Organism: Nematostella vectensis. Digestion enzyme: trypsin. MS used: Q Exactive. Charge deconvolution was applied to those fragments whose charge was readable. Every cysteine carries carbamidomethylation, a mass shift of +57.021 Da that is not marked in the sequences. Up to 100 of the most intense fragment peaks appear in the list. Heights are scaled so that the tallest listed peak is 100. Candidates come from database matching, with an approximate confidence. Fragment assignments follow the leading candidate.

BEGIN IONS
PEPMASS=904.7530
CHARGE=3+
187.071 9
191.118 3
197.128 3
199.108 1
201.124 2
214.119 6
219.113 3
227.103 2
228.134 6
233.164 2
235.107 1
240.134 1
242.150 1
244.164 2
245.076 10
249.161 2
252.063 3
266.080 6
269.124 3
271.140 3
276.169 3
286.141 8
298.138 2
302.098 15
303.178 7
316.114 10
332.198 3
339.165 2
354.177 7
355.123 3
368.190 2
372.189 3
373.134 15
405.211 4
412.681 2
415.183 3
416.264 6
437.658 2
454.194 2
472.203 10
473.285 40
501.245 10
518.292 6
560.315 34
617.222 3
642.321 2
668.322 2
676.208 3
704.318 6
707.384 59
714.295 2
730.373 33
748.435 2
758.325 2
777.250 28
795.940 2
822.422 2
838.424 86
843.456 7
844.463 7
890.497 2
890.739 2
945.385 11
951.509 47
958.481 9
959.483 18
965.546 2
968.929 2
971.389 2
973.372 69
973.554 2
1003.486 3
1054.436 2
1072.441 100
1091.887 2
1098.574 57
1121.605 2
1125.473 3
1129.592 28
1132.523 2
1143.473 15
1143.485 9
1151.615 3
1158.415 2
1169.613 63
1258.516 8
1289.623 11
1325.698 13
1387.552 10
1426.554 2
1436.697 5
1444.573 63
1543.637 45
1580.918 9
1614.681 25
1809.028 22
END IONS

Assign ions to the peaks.
187.071 = AD internal, 191.118 = AF-CO internal, 197.128 = PV internal, 199.108 = b2, 219.113 = AF internal, 227.103 = PE internal, 228.134 = GVA internal, 235.107 = FS internal, 242.150 = LQ internal, 245.076 = DE internal, 286.141 = VAD internal, 302.098 = DEG internal, 303.178 = y2, 316.114 = ADE internal, 332.198 = AFL internal, 373.134 = ADEG internal, 405.211 = FSGL internal, 415.183 = VADE internal, 416.264 = y3, 473.285 = y4, 560.315 = y5, 617.222 = b5, 676.208 = PECEC internal, 707.384 = y6, 777.250 = b6, 838.424 = y7, 945.385 = a8, 951.509 = y8, 973.372 = b8, 1054.436 = b9-H2O, 1072.441 = b9, 1098.574 = y9, 1125.473 = b10-H2O, 1143.485 = b10, 1151.615 = y10-H2O, 1169.613 = y10, 1258.516 = b11, 1325.698 = y12, 1387.552 = b12, 1426.554 = b13-H2O, 1444.573 = b13, 1543.637 = b14, 1614.681 = b15

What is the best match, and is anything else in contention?
#1 TPECECPVVADEGVAFLMFSGLQR (high)

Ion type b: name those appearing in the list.
b2, b5, b6, b8, b9, b10, b11, b12, b13, b14 and b15.

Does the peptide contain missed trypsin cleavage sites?
Missed cleavages: none.

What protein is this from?
RING-type E3 ubiquitin transferase (NEMVEDRAFT_v1g244505, A7SDG7), residues 353 to 376.